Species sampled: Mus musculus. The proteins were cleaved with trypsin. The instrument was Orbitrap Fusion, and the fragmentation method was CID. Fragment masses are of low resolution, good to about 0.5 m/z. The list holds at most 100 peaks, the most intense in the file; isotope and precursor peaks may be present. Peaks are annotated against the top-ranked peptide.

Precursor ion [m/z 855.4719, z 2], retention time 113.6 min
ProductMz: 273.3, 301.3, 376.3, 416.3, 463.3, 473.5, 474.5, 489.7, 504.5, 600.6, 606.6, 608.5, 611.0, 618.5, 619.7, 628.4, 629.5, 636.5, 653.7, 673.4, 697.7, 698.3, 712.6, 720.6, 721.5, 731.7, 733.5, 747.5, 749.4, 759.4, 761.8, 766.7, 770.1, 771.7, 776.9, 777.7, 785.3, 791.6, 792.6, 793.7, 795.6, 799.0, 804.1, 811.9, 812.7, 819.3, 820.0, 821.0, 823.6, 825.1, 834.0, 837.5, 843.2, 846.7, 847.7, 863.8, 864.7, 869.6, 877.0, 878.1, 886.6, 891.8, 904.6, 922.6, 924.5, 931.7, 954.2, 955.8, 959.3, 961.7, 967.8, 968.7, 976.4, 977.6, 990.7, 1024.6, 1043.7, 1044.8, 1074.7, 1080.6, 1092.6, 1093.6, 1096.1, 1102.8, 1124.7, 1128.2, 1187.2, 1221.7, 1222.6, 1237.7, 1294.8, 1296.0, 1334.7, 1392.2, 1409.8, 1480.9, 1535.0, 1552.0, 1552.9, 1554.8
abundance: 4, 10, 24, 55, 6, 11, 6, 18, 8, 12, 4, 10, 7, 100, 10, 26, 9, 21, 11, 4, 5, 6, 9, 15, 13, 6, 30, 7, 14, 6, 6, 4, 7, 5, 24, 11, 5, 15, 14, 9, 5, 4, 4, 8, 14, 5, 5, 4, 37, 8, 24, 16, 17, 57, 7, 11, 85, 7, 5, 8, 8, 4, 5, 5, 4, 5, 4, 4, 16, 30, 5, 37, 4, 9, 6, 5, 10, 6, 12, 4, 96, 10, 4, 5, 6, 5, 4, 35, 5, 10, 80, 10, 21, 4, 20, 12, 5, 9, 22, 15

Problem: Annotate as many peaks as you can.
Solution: y1+ +K[+229.1629] at 376.3, y3+ +EL at 618.5, y4+ +D at 733.5, y6+ +DL at 961.7, y7+ +I at 1074.7, y8+ +Y at 1237.7, y9+ +G at 1294.8, y10+ +D at 1409.8, b1+ +[+229.1629]-A at 301.3, b2+ +D at 416.3, b3+ +G at 473.5, b4+ +Y at 636.5, b5+ +I at 749.4, b6+ +D at 864.7, b7+ +L at 977.6, b8+ +D at 1092.6, b9+ +E at 1221.7, b10+ +L at 1334.7, y3-H2O+ at 600.6, a1+ at 273.3, a4+ at 608.5, y3+ isotope at 619.7, b8+ isotope at 1093.6, b9+ isotope at 1222.6, y9+ isotope at 1296.0

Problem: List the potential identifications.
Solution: [+229.1629]-ADGYIDLDELK[+229.1629] [firm]

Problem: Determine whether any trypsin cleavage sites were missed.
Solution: No.

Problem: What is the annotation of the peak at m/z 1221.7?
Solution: m/z 1221.7 is b9+: the first 9 residues (ADGYIDLDE), charge 1+.

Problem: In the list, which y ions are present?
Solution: y1, y3, y4, y6, y7, y8, y9 and y10.

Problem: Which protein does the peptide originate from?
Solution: Troponin C, slow skeletal and cardiac muscles (Tnnc1, P19123), residues 108 to 118.